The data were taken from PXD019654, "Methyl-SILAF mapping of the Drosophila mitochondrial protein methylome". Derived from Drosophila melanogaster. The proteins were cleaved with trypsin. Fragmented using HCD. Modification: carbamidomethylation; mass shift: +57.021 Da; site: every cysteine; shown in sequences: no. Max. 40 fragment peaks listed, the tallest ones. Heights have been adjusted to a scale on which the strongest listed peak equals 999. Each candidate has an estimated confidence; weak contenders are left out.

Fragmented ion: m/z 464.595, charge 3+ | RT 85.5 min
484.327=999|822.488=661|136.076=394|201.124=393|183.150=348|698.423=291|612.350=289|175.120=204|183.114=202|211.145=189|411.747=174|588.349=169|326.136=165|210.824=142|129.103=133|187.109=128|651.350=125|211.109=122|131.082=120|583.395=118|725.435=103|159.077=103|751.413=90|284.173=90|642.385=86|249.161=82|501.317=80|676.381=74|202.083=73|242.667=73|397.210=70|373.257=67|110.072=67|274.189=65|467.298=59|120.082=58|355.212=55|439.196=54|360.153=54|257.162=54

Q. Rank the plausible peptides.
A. ASNSPIPLGSLAHK
Confidence: 0.99
Other contenders: none

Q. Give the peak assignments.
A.
mz,ion
284.173,y2
355.212,y3
612.350,y6
725.435,y7
822.488,y8
411.747,y8(2+)
159.077,b2
360.153,b4
129.103,y1-H2O
439.196,b5-H2O
131.082,a2
110.072,imm H

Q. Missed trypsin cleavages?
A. No missed sites.